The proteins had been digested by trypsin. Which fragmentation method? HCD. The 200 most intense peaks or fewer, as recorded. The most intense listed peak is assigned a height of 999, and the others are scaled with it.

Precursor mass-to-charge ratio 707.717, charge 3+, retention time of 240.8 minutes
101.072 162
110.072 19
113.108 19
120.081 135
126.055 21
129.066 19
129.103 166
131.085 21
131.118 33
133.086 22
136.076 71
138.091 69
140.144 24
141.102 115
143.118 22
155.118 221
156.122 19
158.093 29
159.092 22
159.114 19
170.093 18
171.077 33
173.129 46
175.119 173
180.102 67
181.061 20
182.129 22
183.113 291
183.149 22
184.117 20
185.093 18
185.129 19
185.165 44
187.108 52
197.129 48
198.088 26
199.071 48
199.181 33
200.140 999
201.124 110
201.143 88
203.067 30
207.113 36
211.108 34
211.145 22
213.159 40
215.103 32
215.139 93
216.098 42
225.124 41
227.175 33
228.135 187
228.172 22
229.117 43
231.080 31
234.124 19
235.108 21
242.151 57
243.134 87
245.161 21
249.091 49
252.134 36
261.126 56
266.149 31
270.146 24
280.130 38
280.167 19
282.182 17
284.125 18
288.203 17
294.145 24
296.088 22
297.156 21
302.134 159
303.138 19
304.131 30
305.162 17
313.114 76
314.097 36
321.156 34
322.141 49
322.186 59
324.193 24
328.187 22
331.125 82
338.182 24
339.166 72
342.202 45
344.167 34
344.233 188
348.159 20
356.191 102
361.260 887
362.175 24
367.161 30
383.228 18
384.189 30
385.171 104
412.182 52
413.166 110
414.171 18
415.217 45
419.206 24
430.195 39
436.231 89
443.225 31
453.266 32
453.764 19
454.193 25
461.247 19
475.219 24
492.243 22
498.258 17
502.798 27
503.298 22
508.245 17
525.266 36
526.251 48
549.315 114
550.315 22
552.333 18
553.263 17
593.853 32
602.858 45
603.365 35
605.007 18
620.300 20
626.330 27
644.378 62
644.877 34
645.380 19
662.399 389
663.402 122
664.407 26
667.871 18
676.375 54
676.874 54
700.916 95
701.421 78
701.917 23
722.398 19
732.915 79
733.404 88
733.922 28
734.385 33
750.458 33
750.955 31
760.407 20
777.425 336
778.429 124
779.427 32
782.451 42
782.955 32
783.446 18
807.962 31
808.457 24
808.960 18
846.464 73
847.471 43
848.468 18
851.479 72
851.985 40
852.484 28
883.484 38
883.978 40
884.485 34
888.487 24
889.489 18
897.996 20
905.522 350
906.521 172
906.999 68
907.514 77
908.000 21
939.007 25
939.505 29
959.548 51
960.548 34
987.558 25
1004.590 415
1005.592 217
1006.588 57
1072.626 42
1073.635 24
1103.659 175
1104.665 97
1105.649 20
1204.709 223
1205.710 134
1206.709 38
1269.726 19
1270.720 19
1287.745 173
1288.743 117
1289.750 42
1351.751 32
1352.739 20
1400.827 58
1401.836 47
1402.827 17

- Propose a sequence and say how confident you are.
  NLQSDVLM[Oxidation]TVVKDLLNFR [near certain, 99%]

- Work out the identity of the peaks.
  imm(Q)	101.072
imm(F)	120.081
y1-NH3	158.093
internal TV-CO	173.129
y1	175.119
internal TV-H2O	183.113
internal TV-H2O M+1	184.117
internal VL-CO	185.165
internal DV-CO	187.108
internal QS-H2O	198.088
internal LL-CO	199.181
a2	200.140
internal TV	201.124
a2 M+1	201.143
internal SD	203.067
b2-NH3	211.108
internal VL	213.159
internal DV	215.103
internal QS	216.098
internal LL	227.175
b2	228.135
internal VK	228.172
internal DL	229.117
internal M[Oxidation]T-H2O	231.080
internal LQ	242.151
internal M[Oxidation]T	249.091
internal LM[Oxidation]	261.126
internal SDV-H2O	284.125
internal SDV	302.134
internal SDV M+1	303.138
y2-NH3	305.162
internal QSD-H2O	313.114
y2	322.186
internal DVL	328.187
internal QSD	331.125
b3-H2O	338.182
b3-NH3	339.166
internal LM[Oxidation]T-H2O	344.167
internal M[Oxidation]TV	348.159
b3	356.191
internal LM[Oxidation]T	362.175
internal SDVL	415.217
y3-NH3	419.206
internal QSDV	430.195
y3	436.231
b4	443.225
y7(2+)	453.266
y7(2+) M+1	453.764
internal VLM[Oxidation]T	461.247
y8(2+)	502.798
y8(2+) M+1	503.298
y4	549.315
y4 M+1	550.315
y9(2+)	552.333
y10-H2O(2+)	593.853
y10(2+)	602.858
y10(2+) M+1	603.365
y11-CH4SO(2+)	644.378
y11-CH4SO(2+) M+1	644.877
y11-CH4SO(2+) M+2	645.380
y5	662.399
y5 M+1	663.402
y5 M+2	664.407
y11(2+)	676.375
y11(2+) M+1	676.874
y12-CH4SO(2+)	700.916
y12-CH4SO(2+) M+1	701.421
y12-CH4SO(2+) M+2	701.917
y12(2+)	732.915
y6-NH3	760.407
y6	777.425
y6 M+1	778.429
y6 M+2	779.427
y13(2+)	782.451
y13(2+) M+1	782.955
y15-CH4SO(2+)	851.479
y15-CH4SO(2+) M+1	851.985
y15-CH4SO(2+) M+2	852.484
y15(2+)	883.484
y15(2+) M+1	883.978
y15(2+) M+2	884.485
y7-NH3	888.487
y7-NH3 M+1	889.489
y7	905.522
y7 M+1	906.521
y8-NH3	987.558
y8	1004.590
y8 M+1	1005.592
y8 M+2	1006.588
y9	1103.659
y9 M+1	1104.665
y10	1204.709
y10 M+1	1205.710
y10 M+2	1206.709
y11-CH4SO	1287.745
y11-CH4SO M+1	1288.743
y11-CH4SO M+2	1289.750
y11	1351.751
y12-CH4SO	1400.827
y12-CH4SO M+1	1401.836
y12-CH4SO M+2	1402.827
Likely also present: ELVLLLLQWMR/2 at m/z 707.42, with b2 243.134, b3 342.202, y3 492.243, y4 620.300, y6 846.464, y7 959.548